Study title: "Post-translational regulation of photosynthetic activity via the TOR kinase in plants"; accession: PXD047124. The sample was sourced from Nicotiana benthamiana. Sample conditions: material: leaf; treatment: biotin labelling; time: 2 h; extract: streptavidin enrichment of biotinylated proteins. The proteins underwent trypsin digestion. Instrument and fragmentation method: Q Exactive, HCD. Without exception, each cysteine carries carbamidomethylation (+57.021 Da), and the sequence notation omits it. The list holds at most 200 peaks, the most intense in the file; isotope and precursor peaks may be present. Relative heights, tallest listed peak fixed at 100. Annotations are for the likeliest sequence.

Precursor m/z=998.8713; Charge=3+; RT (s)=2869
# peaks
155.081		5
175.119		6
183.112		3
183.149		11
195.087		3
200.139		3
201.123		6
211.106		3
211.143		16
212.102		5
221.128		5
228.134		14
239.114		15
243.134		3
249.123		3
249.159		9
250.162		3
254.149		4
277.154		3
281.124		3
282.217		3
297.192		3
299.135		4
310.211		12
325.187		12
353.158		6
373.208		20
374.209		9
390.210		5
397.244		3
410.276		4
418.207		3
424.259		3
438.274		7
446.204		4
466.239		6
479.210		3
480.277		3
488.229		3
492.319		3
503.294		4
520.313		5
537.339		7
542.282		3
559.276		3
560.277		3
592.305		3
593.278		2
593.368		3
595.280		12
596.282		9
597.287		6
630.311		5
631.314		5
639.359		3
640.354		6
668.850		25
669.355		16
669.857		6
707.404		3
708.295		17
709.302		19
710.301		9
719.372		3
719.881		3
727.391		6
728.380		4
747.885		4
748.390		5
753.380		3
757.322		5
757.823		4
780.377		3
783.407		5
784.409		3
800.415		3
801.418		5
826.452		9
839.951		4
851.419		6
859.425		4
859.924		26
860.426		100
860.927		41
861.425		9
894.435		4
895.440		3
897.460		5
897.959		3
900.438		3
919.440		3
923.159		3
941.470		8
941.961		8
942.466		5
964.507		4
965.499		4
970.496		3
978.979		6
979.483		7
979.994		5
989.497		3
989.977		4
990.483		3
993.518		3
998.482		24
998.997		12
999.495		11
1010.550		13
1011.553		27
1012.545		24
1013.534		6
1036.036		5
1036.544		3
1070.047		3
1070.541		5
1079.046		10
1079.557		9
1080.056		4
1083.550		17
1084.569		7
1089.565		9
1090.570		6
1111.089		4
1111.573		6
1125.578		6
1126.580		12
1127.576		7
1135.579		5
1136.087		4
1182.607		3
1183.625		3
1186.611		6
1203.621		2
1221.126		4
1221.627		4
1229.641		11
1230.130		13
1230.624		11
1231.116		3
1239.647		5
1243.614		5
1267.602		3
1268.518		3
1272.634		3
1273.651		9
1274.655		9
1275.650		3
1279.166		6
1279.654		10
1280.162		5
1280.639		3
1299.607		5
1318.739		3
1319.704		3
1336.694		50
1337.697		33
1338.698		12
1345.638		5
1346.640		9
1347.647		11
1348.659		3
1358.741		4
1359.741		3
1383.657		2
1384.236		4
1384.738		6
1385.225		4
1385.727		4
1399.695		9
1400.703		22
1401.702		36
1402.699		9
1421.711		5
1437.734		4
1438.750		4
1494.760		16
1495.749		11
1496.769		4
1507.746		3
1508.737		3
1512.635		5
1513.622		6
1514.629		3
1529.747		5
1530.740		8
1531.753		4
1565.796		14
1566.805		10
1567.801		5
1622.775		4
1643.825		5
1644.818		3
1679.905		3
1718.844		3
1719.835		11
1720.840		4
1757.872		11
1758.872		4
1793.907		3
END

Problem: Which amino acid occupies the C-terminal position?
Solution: Arginine, written R.

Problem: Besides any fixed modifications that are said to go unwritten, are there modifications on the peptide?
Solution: No, nothing to report.

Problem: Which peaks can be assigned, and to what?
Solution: 175.12 [y1]; 390.21 [y3]; 503.29 [y4]; 640.35 [y5]; 727.39 [y6]; 826.45 [y7]; 941.47 [y8]; 1083.55 [y10]; 542.28 [y10++]; 1182.61 [y11]; 1239.65 [y12]; 1336.69 [y13]; 668.85 [y13++]; 1437.73 [y14]; 719.37 [y14++]; 1494.76 [y15]; 747.89 [y15++]; 1565.80 [y16]; 783.41 [y16++]; 839.95 [y17++]; 1793.91 [y18]; 897.46 [y18++]; 978.98 [y19++]; 1079.05 [y21++]; 1135.58 [y22++]; 1229.64 [y24++]; 1279.17 [y25++]; 1384.24 [y27++]; 923.16 [y27+++]; 228.13 [b2]; 325.19 [b3]; 438.27 [b4]; 537.34 [b5]; 1070.05 [y21-H2O++]; 1070.54 [y21-NH3++]; 1126.58 [y22-H2O++]; 1221.13 [y24-NH3++]; 211.11 [b2-NH3]; 520.31 [b5-NH3]; 707.40 [b7-H2O]; 200.14 [a2]; 297.19 [a3]; 410.28 [a4]; 254.15 [internal PGV]; 310.21 [internal PLV]; 397.24 [internal PLVS]; 466.24 [internal HINT]; 479.21 [internal SLYD]; 669.36 [y13++ isotope]; 669.86 [y13++ 2nd isotope]; 719.88 [y14++ isotope]; 748.39 [y15++ isotope]; 897.96 [y18++ isotope]; 942.47 [y8 isotope]; 979.48 [y19++ isotope]; 1079.56 [y21++ isotope]; 1080.06 [y21++ 2nd isotope]; 1136.09 [y22++ isotope]; 1221.63 [y24-NH3++ isotope]; 1337.70 [y13 isotope]; 1338.70 [y13 2nd isotope]; 1384.74 [y27++ isotope]; 1566.81 [y16 isotope]; 1567.80 [y16 2nd isotope]

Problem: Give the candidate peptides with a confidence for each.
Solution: LNPLVSTLSLYDIAGTPGVAADVSHINTR, 99%
Probable co-eluting peptide: LYPGGSFFDPLGLAADPEK (2+, m/z 997.50): 277.15 [b2]; 373.21 [y3]; 374.21 [b3]; 630.31 [y6]; 800.42 [y8]; 1010.55 [y10]; 1125.58 [y11]; 1718.84 [b17]